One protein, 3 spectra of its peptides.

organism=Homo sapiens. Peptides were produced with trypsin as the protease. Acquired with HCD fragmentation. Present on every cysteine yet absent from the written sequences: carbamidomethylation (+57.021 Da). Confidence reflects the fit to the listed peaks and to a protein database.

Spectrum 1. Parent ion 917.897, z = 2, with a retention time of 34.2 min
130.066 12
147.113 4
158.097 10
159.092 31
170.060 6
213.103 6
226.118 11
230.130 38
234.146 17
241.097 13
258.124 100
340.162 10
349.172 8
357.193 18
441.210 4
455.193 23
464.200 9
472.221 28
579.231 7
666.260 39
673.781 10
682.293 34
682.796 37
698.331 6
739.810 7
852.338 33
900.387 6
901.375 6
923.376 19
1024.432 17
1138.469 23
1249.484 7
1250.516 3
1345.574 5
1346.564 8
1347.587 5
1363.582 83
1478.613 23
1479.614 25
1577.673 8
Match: WAVDPQNTAWSN(+0.98)DDSK
ID confidence: 99%
Competing matches: none
Identified fragments:
147.113 y1
159.092 Imm-W
226.118 internal PQ
230.130 a2
234.146 y2
258.124 b2
340.162 internal PQN
349.172 y3
357.193 b3
441.210 internal PQNT
455.193 internal DPQN
464.200 y4
472.221 b4
579.231 y5
666.260 y6
673.781 y12-17^2+
682.293 y12^2+
682.796 y12^2+ M+1
698.331 internal PQNTAW
739.810 y13^2+
852.338 y7
923.376 y8
1024.432 y9
1138.469 y10
1345.574 y12-18
1346.564 y12-17
1363.582 y12
1478.613 y13
1479.614 y13 M+1
1577.673 y14

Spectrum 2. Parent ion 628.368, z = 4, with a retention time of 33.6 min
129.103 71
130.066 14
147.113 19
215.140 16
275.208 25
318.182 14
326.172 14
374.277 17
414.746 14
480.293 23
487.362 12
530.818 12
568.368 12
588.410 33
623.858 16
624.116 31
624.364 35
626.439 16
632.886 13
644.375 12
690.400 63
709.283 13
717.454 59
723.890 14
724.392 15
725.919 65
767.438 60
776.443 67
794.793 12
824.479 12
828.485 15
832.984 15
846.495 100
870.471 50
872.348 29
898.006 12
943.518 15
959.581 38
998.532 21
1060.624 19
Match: KKLQKPVEIAEDATLEETLVKK
ID confidence: 99%
Competing matches: none
Identified fragments:
129.103 b2^2+
147.113 y1
215.140 internal TL
275.208 y2
326.172 internal PVE
374.277 y3
414.746 y7-18^2+
480.293 y8^2+
487.362 y4
530.818 y9^2+
568.368 b10^2+
588.410 y5
624.116 precursor-17^4+
624.364 precursor-17^4+ M+1
626.439 b5
632.886 b11^2+
690.400 b12^2+
717.454 y6
723.890 y13^2+
724.392 y13^2+ M+1
725.919 b13^2+
767.438 b14-18^2+
776.443 b14^2+
794.793 y21^3+
824.479 b15-17^2+
828.485 y7-18
832.984 b15^2+
846.495 y7
959.581 y8
1060.624 y9

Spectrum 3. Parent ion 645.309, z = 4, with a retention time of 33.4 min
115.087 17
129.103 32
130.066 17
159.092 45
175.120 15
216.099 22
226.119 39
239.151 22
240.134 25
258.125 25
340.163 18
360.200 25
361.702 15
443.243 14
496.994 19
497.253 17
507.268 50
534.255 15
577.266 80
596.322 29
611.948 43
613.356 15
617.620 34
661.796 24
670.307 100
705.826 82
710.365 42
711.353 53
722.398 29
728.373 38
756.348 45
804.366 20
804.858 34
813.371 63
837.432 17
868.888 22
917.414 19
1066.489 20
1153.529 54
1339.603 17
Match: QKWAVDPQNTAWSNDDSKFGQR
ID confidence: 99%
Competing matches: none
Identified fragments:
159.092 Imm-W
175.120 y1
216.099 internal NT
226.119 internal PQ
239.151 b2-18
240.134 b2-17
258.125 internal WA
340.163 internal PQN
360.200 y3
361.702 y6^2+
443.243 b3
497.253 b4-17
507.268 y4
577.266 y10^2+
596.322 b5-17
617.620 y16^3+
661.796 y11-17^2+
670.307 y11^2+
705.826 y12^2+
710.365 b6-18
711.353 b6-17
722.398 y6
728.373 b6
756.348 y13^2+
804.366 y14-18^2+
804.858 y14-17^2+
813.371 y14^2+
837.432 y7
868.888 y15-17^2+
917.414 y16-17^2+
1066.489 y9
1153.529 y10
1339.603 y11

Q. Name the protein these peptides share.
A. PIN2/TERF1-interacting telomerase inhibitor 1 (PINX1, Q96BK5).

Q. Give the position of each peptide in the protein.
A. QKWAVDPQNTAWSNDDSKFGQR (11-32), WAVDPQNTAWSNDDSK (13-28), KKLQKPVEIAEDATLEETLVKK (300-321).

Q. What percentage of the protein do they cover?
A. The protein has 328 residues and they cover 44 of them (13%).